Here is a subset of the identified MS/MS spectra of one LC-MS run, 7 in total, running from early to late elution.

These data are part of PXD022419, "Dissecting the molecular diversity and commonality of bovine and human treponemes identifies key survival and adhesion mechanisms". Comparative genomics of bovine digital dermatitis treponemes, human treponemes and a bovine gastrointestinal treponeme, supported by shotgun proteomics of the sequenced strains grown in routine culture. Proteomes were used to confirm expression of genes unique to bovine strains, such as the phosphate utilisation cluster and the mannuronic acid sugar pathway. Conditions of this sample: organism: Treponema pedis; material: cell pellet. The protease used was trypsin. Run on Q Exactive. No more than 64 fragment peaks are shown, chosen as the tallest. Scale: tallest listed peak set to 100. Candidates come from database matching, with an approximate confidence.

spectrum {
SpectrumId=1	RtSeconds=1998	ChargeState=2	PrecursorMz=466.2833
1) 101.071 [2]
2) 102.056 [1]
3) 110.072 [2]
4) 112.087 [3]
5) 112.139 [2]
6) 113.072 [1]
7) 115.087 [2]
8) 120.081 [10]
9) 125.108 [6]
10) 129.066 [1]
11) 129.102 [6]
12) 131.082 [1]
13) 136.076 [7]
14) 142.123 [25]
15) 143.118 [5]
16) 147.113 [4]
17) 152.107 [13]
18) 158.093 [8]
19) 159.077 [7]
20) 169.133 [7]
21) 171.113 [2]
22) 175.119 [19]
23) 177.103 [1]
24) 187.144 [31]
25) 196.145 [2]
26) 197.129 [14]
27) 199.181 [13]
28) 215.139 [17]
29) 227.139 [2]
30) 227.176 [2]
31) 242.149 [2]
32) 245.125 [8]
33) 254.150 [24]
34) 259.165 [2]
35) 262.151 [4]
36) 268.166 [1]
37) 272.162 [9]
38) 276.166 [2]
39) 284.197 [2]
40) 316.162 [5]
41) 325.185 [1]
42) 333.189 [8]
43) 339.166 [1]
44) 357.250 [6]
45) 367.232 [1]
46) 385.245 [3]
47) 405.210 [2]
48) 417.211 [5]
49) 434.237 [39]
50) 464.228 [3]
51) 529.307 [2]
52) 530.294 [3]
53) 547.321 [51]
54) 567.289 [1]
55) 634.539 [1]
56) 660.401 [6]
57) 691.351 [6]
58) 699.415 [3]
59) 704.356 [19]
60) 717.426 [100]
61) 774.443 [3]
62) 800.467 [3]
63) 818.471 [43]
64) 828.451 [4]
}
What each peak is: 175.119: y1+, 262.151: y2+, 333.189: y3+, 434.237: y4+, 547.321: y5+, 660.401: y6+, 717.426: y7+, 818.471: y8+, 215.139: b2+, 272.162: b3+, 385.245: b4+, 158.093: y1-NH3+, 245.125: y2-NH3+, 316.162: y3-NH3+, 417.211: y4-NH3+, 529.307: y5-H2O+, 530.294: y5-NH3+, 699.415: y7-H2O+, 800.467: y8-H2O+, 197.129: b2-H2O+, 254.150: b3-H2O+, 367.232: b4-H2O+, 187.144: a2+, 357.250: a4+, 131.082: internal-TG-CO, 143.118: internal-GL-CO, 159.077: internal-TG, 171.113: internal-GL, 199.181: internal-LI-CO, 227.176: internal-LI, 284.197: internal-GLI, 112.087: imm. R-NH3
Best candidate: LTGLITASR
Conf.: firm

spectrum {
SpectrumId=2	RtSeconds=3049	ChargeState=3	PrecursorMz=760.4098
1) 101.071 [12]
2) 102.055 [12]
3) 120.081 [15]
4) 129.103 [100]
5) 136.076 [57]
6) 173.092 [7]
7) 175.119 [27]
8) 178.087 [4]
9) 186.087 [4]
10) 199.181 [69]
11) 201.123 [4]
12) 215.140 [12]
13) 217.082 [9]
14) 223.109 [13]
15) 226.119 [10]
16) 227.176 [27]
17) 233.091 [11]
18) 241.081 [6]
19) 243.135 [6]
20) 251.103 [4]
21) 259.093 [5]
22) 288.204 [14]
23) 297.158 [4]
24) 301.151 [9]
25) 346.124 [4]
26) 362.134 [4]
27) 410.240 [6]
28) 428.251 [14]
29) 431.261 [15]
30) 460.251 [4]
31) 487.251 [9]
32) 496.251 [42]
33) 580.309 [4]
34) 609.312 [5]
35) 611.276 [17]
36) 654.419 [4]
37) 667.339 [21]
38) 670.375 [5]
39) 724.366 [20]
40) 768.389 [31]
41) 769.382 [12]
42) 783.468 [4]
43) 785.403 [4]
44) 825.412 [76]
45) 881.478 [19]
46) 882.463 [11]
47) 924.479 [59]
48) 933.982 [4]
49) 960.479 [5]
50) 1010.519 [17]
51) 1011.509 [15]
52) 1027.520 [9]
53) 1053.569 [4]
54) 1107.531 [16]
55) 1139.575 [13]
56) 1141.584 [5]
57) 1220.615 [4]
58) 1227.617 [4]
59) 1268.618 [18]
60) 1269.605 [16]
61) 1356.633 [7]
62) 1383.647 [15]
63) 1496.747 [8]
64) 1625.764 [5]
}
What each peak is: 175.119: y1+, 496.251: y4+, 611.276: y5+, 724.366: y6+, 825.412: y7+, 924.479: y8+, 1496.747: y13+, 227.176: b2+, 654.419: b6+, 783.468: b7+, 199.181: a2+, 428.251: internal-IADK, 102.055: imm. E, 120.081: imm. F
Best candidate: LIADKLEIDESKVTLDSSFR
Conf.: firm
Likely co-fragmented peptide: YSEEELTSYLER, charge 2, m/z 759.85; its peaks: 251.103: b2+, 580.309: y4+, 667.339: y5+, 768.389: y6+, 881.478: y7+, 1010.519: y8+

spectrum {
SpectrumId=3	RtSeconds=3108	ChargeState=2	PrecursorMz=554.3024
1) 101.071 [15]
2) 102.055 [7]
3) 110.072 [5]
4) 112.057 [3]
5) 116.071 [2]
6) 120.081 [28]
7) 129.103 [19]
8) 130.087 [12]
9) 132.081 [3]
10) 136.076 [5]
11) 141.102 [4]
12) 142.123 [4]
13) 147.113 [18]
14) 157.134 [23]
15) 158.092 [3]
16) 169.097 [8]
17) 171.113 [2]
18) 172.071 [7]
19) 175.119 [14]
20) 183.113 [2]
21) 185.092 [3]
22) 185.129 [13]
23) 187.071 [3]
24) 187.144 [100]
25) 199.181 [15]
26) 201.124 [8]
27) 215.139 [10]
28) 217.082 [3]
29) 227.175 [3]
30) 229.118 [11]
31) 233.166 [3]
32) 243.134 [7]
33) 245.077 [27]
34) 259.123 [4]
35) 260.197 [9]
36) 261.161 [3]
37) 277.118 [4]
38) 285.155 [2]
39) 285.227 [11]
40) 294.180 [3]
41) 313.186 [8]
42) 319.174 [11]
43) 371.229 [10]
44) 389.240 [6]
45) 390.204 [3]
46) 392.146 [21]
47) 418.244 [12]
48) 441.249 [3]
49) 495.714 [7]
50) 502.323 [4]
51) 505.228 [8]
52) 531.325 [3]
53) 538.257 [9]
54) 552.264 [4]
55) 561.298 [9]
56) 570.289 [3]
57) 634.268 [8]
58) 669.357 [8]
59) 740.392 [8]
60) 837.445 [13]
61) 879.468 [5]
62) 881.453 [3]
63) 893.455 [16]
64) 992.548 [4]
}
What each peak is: 147.113: y1+, 260.197: y2+, 389.240: y3+, 502.323: y4+, 893.455: y7+, 215.139: b2+, 129.103: y1-H2O+, 130.087: y1-NH3+, 371.229: y3-H2O+, 187.144: a2+, 390.204: internal-EFI, 392.146: internal-DEF, 505.228: internal-LDEF, 102.055: imm. E, 120.081: imm. F
Best candidate: TLDEFIEIK
Conf.: firm

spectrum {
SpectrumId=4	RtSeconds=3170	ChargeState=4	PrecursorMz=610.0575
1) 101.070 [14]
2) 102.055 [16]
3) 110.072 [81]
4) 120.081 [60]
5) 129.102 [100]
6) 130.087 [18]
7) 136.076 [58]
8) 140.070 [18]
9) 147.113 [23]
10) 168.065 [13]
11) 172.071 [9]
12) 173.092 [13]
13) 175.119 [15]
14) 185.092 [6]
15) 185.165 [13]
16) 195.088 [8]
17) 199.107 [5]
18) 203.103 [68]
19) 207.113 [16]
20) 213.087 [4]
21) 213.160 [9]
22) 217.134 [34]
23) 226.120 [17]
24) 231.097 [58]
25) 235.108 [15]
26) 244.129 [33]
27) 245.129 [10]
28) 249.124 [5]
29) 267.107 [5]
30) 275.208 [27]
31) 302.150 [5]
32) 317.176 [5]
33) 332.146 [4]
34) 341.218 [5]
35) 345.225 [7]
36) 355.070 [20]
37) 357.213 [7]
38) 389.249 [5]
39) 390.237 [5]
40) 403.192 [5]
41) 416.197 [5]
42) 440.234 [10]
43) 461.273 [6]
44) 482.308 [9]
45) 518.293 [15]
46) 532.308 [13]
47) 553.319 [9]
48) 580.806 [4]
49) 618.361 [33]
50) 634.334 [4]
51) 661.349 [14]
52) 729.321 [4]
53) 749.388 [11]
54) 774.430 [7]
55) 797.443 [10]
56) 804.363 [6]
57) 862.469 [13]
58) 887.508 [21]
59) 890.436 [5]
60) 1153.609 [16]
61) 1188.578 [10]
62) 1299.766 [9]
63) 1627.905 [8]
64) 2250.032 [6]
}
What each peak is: 147.113: y1+, 275.208: y2+, 390.237: y3+, 461.273: y4+, 532.308: y5+, 661.349: y6+, 774.430: y7+, 887.508: y8+, 1153.609: y10+, 634.334: y11++, 231.097: b2+, 332.146: b3+, 129.102: y1-H2O+, 130.087: y1-NH3+, 213.087: b2-H2O+, 729.321: b7-H2O+, 203.103: a2+, 172.071: internal-GN, 199.107: internal-TP, 217.134: internal-PF-CO, 244.129: internal-DK, 245.129: internal-PF, 267.107: internal-HE, 302.150: internal-PFG, 102.055: imm. E, 110.072: imm. H, 120.081: imm. F, 136.076: imm. Y
Best candidate: TETPFGNLYFNHEIIEAADKK
Conf.: firm

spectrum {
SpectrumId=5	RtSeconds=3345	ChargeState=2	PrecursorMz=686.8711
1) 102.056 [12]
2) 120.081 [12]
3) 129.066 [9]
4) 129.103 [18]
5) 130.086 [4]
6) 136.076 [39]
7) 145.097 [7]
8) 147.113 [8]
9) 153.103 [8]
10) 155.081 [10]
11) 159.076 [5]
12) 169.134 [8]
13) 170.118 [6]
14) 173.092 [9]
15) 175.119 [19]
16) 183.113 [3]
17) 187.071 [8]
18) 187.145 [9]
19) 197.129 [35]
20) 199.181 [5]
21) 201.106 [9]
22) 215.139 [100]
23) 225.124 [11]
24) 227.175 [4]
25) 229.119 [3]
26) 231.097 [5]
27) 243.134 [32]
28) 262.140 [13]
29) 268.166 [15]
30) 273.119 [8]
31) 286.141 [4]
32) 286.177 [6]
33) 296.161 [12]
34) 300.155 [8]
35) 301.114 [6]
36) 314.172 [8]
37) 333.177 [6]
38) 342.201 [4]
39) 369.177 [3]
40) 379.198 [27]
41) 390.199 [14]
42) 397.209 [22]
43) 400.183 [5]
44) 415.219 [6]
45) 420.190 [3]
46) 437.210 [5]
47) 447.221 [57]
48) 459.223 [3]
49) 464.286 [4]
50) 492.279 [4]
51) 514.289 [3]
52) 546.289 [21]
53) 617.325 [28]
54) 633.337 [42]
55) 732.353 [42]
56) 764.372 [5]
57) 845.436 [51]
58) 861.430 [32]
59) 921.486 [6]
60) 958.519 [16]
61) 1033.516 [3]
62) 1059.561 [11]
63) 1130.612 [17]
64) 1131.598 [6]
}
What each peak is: 147.113: y1+, 262.140: y2+, 333.177: y3+, 390.199: y4+, 447.221: y5+, 546.289: y6+, 617.325: y7+, 732.353: y8+, 845.436: y9+, 958.519: y10+, 1059.561: y11+, 1130.612: y12+, 243.134: b2+, 314.172: b3+, 415.219: b4+, 129.103: y1-H2O+, 130.086: y1-NH3+, 225.124: b2-H2O+, 296.161: b3-H2O+, 397.209: b4-H2O+, 102.056: a1+, 215.139: a2+, 286.177: a3+, 129.066: internal-GA, 145.097: internal-AT-CO, 155.081: internal-AT-H2O, 159.076: internal-DA-CO, 173.092: internal-AT, 187.071: internal-DA, 199.181: internal-LL-CO, 227.175: internal-LL, 229.119: internal-LD, 286.141: internal-DAV, 300.155: internal-LDA, 301.114: internal-GGAD, 342.201: internal-LLD
Best candidate: EIATLLDAVGGADK
Conf.: firm
Likely co-fragmented peptide: IKGEEFVTEYPMPVFDR, charge 3, m/z 686.34; its peaks: 175.119: y1+, 633.337: y5+, 764.372: y6+, 861.430: y7+, 1033.516: b9+

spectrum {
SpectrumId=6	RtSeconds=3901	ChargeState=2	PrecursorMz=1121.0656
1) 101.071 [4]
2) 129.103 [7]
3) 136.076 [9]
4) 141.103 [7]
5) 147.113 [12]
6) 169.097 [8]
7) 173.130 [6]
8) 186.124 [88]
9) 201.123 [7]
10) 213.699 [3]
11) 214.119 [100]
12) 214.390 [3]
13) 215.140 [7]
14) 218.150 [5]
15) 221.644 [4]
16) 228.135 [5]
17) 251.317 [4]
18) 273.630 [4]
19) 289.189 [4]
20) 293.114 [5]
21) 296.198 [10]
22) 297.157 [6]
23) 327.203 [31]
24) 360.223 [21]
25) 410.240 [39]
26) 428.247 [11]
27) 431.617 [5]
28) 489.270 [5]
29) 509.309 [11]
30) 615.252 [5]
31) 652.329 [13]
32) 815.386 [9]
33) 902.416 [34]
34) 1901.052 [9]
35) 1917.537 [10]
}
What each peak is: 147.113: y1+, 218.150: y2+, 289.189: y3+, 360.223: y4+, 489.270: y5+, 652.329: y6+, 815.386: y7+, 902.416: y8+, 214.119: b2+, 327.203: b3+, 428.247: b4+, 129.103: y1-H2O+, 201.123: y2-NH3+, 410.240: b4-H2O+, 509.309: b5-H2O+, 186.124: a2+, 215.140: internal-LT, 228.135: internal-VQ, 293.114: internal-YE, 101.071: imm. Q, 136.076: imm. Y
Best candidate: NVLTVQAEQGWISYYEAAAK
Conf.: firm

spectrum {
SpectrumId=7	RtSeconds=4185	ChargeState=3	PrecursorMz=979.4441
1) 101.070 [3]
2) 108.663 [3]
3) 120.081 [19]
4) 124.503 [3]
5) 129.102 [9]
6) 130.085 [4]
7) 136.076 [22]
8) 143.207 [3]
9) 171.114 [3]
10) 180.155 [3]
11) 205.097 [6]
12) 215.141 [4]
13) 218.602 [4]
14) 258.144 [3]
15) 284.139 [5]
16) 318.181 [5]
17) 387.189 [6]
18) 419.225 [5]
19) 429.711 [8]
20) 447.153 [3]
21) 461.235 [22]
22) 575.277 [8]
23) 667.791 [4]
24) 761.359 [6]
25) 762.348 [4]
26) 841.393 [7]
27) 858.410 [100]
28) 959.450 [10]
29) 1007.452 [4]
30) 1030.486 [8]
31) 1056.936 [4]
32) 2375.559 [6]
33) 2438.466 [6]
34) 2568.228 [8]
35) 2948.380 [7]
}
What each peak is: 461.235: y4+, 575.277: y5+, 761.359: y6+, 858.410: y7+, 429.711: y7++, 959.450: y8+, 205.097: b2+, 318.181: b3+, 419.225: b4+, 1030.486: b9+, 129.102: y1-H2O+, 130.085: y1-NH3+, 258.144: y2-H2O+, 387.189: y3-NH3+, 171.114: internal-GI, 215.141: internal-IT, 284.139: internal-PW, 101.070: imm. Q, 120.081: imm. F, 136.076: imm. Y
Best candidate: FGITDIGYYFNSDQNGNATPWNGQEK
Conf.: good